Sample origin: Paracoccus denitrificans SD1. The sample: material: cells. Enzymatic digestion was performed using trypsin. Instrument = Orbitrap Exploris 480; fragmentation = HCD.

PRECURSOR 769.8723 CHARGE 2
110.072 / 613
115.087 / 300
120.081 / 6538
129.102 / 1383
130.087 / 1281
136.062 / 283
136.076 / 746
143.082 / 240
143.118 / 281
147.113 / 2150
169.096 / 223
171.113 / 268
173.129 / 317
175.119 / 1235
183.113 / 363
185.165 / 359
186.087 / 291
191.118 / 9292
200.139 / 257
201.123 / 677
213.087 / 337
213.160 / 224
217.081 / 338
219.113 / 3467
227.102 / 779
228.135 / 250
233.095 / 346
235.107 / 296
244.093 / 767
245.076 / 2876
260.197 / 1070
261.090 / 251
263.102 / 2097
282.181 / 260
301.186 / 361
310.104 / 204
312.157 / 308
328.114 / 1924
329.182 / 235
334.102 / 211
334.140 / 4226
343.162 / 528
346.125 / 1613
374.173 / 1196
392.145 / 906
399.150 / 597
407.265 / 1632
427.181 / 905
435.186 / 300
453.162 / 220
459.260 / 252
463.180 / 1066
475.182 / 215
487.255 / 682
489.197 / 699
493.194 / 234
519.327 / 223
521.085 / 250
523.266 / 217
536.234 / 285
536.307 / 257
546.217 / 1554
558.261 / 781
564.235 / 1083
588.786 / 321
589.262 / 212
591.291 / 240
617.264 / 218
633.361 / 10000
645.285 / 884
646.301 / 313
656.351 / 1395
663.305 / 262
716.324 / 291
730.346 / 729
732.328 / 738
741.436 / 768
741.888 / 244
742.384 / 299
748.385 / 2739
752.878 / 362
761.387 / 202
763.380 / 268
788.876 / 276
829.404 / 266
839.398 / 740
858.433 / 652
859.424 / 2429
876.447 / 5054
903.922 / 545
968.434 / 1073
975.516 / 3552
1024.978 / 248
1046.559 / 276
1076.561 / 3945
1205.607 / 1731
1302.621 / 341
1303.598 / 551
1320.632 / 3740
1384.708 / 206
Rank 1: AFDETVQDPEFIK (0.99)
Formula: C70H103N15O24 | Calculated monoisotopic mass: 1537.7300 Da | Precursor mass error: +0.0 ppm | Share of listed intensity explained: 81% | Backbone bonds with an ion: 11 of 12 | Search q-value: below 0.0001 | Taxon: Paracoccus denitrificans | Order not shown by the fragments: A1-F2
Fragment matches:
120.081 Imm-F
129.102 y1-18
130.087 y1-17
147.113 y1
173.129 internal TV-28
183.113 internal TV-18
191.118 a2
200.139 internal VQ-28
201.123 internal TV
213.087 internal DP
217.081 internal DE-28
219.113 b2
227.102 internal PE
228.135 internal VQ
235.107 internal FD-28
244.093 internal QD
245.076 internal DE
260.197 y2
263.102 internal FD
328.114 internal DET-18
329.182 internal TVQ
334.140 b3
343.162 internal VQD
346.125 internal DET
374.173 internal PEF
392.145 internal FDE
407.265 y3
435.186 a4
463.180 b4
487.255 internal PEFI
489.197 internal DPEF
493.194 internal FDET
536.234 a5
536.307 y4
546.217 b5-18
564.235 b5
633.361 y5
645.285 b6-18
748.385 y6
858.433 y7-18
859.424 y7-17
876.447 y7
975.516 y8
1076.561 y9
1205.607 y10
1302.621 y11-18
1303.598 y11-17
1320.632 y11